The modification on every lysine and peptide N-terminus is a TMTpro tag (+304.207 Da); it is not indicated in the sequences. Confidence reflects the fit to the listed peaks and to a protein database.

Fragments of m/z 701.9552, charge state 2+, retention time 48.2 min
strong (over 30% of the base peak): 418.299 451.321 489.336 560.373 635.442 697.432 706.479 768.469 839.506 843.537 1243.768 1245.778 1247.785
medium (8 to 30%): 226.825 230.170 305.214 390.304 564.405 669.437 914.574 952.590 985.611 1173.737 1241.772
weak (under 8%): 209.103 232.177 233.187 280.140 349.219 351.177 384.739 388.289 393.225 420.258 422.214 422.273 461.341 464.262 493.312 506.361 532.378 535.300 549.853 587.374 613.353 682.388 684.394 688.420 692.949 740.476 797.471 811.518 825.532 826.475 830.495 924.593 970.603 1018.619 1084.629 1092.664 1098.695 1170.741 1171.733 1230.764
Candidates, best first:
1) LAAHAAIK (0.99)
Elemental formula: C52[13C]14H113N13[15N]4O15
Calculated monoisotopic mass: 1401.8953 Da
Matched intensity: 64%
Backbone bonds with an ion: 7 of 7
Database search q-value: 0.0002
Measured neutral mass: 1401.896 Da
Residues whose order the peaks leave open: none
Fragment ions: int(AH) at 209.103, int(AAH) at 280.140, cleaved tag at 305.214, b(4)^2 at 349.219, int(AAHA) at 351.177, b(5)^2 at 384.739, a(1) at 390.304, int(HAAI) at 393.225, b(1) at 418.299, b(6)^2 at 420.258, y(5)^2 at 422.273, y(1) at 451.321, a(2) at 461.341, b(2) at 489.336, y(7)^2 at 493.312, a(3) at 532.378, b(3) at 560.373, y(2) at 564.405, y(3) at 635.442, a(4) at 669.437, p-18^2 at 692.949, b(4) at 697.432, y(4) at 706.479, a(5) at 740.476, b(5) at 768.469, b(6) at 839.506, y(5) at 843.537, y(6) at 914.574, a(7) at 924.593, b(7) at 952.590, y(7) at 985.611

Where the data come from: Enzymatic digestion was performed using trypsin. Mass spectrometer: Orbitrap Fusion Lumos.